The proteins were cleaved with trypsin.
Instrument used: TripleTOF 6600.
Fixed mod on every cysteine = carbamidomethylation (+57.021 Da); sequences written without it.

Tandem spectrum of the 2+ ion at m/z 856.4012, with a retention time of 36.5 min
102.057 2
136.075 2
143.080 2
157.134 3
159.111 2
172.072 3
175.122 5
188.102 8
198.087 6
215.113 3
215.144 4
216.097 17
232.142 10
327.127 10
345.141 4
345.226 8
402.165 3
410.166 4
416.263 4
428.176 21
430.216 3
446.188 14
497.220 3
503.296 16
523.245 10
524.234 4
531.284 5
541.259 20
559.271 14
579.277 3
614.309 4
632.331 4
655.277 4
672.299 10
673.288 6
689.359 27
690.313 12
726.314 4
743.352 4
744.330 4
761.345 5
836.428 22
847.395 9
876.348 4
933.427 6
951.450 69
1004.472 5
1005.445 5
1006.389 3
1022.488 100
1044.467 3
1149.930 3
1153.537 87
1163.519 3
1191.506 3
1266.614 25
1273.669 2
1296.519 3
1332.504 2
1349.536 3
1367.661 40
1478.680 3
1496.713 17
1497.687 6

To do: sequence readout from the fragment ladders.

The neutral mass calculated from the precursor m/z 856.4012 and charge 2+ is 1710.788 Da.

We read the y series from the C-terminus, starting from water plus a proton (19.018):
y1 175.122: +156.104 = R
y2 232.142: +57.020 = G
y3 345.226: +113.084 = L/I
y4 416.263: +71.037 = A
y5 503.296: +87.033 = S
y6 632.331: +129.035 = E
y7 689.359: +57.028 = G
y8 836.428: +147.069 = F
y9 951.450: +115.022 = D
y10 1022.488: +71.038 = A
y11 1153.537: +131.049 = M
y12 1266.614: +113.077 = L/I
y13 1367.661: +101.047 = T
y14 1496.713: +129.052 = E
Difference between MH+ and the last y ion: 215.08 = a gap (could be N + T, or Q + S, in either order)

b series from the N-terminal end, starting value H+ (1.007):
b2 216.097: +215.090 = a gap (could be N + T, or Q + S, in either order)
b3 345.141: +129.044 = E
b4 446.188: +101.047 = T
b5 559.271: +113.083 = L/I
b6 690.313: +131.042 = M
b7 761.345: +71.032 = A
b? 1296.519: +535.174 = a gap (residues unknown)

Reading, N- to C-terminus: <215.090>ETLMADFGESALGR (unresolved stretches are given as masses). I and L are not distinguished.

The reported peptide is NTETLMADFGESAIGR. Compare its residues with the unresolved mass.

215.090 Da is NT, whose residues add up to 215.091.
The peptide's calculated mass is 1710.788 Da.

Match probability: 0.99
Annotation:
175.122 → y1
188.102 → a2
198.087 → b2-18
215.113 → y2-17
216.097 → b2
232.142 → y2
327.127 → b3-18
345.141 → b3
345.226 → y3
416.263 → y4
428.176 → b4-18
446.188 → b4
503.296 → y5
541.259 → b5-18
559.271 → b5
632.331 → y6
672.299 → b6-18
673.288 → b6-17
689.359 → y7
690.313 → b6
743.352 → b7-18
744.330 → b7-17
761.345 → b7
836.428 → y8
847.395 → p-18(2+)
933.427 → y9-18
951.450 → y9
1004.472 → y10-18
1005.445 → b9-18
1022.488 → y10
1153.537 → y11
1191.506 → b11-18
1266.614 → y12
1296.519 → b12
1367.661 → y13
1478.680 → y14-18
1496.713 → y14